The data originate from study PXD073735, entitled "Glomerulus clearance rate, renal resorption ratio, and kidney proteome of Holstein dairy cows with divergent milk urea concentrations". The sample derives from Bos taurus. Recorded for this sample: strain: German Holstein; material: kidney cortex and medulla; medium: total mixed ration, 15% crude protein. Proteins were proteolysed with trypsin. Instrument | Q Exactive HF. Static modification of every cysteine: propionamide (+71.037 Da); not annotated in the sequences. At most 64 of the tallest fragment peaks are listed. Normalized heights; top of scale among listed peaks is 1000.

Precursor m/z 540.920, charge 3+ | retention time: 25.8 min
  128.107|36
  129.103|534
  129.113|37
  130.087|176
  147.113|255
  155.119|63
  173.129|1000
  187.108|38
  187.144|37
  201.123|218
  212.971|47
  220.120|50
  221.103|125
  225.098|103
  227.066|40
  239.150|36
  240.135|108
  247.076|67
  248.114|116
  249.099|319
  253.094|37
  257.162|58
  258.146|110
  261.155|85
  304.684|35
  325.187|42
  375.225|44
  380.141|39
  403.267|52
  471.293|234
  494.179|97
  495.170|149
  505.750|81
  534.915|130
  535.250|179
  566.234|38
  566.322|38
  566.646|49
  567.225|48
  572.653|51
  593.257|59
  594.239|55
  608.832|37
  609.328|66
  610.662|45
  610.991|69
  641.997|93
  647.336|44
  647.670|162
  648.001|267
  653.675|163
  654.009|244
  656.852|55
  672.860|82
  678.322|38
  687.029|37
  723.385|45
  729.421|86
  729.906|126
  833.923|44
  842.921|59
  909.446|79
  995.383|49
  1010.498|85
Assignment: QHMDVTGEDHPLNK
Confidence in the match: high
Modifications: none
Molecular formula: C67H105N21O24S
Bond coverage: 8 of 13
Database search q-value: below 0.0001
Precursor neutral mass: 1619.738 Da
Assigned peaks: 147.113 = y1 +K, 261.155 = y2 +N, 471.293 = y4 +PL, 304.684 = y5²⁺ +H, 723.385 = y6 +D, 909.446 = y8 +GE, 1010.498 = y9 +T, 505.750 = y9²⁺, 678.322 = y12²⁺ +MDV, 129.103 = y1-H2O, 130.087 = y1-NH3, 248.114 = b2-H2O, 249.099 = b2-NH3, 380.141 = b3-NH3, 494.179 = b4-H2O, 495.170 = b4-NH3, 593.257 = b5-H2O, 594.239 = b5-NH3, 995.383 = b9-H2O, 567.225 = b10-NH3²⁺, 534.915 = p-H2O³⁺, 535.250 = p-NH3³⁺, 240.135 = int(VTG-H2O), 258.146 = int(VTG), 325.187 = int(PLN)